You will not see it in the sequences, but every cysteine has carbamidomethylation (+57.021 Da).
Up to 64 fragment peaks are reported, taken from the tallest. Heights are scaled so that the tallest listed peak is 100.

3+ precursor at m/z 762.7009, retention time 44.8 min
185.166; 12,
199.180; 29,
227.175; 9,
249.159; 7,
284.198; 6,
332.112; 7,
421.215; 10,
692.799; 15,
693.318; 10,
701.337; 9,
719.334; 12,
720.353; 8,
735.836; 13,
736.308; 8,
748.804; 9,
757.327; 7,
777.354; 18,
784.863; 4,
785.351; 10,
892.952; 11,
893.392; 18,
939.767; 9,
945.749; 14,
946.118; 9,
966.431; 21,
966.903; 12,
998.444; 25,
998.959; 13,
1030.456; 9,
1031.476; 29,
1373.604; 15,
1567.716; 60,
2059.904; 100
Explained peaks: 777.354 -> y7 | 692.799 -> y13^2 | 757.327 -> y14^2 +E | 966.431 -> y18^2 | 2059.904 -> y20 +GA | 1030.456 -> y20^2 | 227.175 -> b2 +LI | 284.198 -> b3 +G | 748.804 -> y14-NH3^2 | 199.180 -> a2
Proposed sequence: LIGAFGLTEPNHGSDPAGM(+15.99)ETR [0.90]
Modifications: oxidation on M19
Molecular formula: C97H152N28O34S
Theoretical neutral mass: 2285.0746 Da
Intensity explained: 41%
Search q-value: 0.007
Neutral mass: 2285.081 Da
Order taken from the database: F5-T8, P10-D15, P16-R22

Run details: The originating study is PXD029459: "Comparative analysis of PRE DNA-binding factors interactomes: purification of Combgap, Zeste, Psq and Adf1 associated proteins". Sample from Drosophila melanogaster. Experimental condition: strain: S2 cells; material: nuclear extract; extract: immunoprecipitation eluate. Digestion enzyme: trypsin. Spectra from Orbitrap Fusion Lumos.